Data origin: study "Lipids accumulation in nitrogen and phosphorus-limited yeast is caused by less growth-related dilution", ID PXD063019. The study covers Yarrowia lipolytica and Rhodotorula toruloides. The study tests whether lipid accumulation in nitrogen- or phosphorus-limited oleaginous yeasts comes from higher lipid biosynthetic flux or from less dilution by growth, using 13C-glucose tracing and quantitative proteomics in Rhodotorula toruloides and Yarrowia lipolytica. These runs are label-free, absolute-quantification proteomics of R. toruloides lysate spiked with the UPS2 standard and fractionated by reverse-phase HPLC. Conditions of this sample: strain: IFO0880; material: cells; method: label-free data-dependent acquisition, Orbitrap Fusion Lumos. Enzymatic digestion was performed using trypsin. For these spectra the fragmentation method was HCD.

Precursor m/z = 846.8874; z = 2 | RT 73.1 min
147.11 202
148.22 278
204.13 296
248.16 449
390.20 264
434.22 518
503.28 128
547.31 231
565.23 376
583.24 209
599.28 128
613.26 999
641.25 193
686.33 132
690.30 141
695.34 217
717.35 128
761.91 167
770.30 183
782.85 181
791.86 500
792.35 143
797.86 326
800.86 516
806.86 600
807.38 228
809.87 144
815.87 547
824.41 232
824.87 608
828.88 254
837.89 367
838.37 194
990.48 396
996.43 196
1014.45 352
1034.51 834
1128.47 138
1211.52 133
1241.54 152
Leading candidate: DGSPFIEVNYLGETK with an aluminium ion in place of three protons (+23.958 Da) (unlocalised)
Confidence: 90%
Fragment assignments: 147.11: y1; 248.16: y2; 390.20: int. FIE; 434.22: y4; 547.31: y5; 613.26: a6; 641.25: b6; 770.30: b7; 824.41: y7; 837.89: p-H2O²⁺; 838.37: p-NH3²⁺; 1034.51: y9-H2O; 1241.54: b11-H2O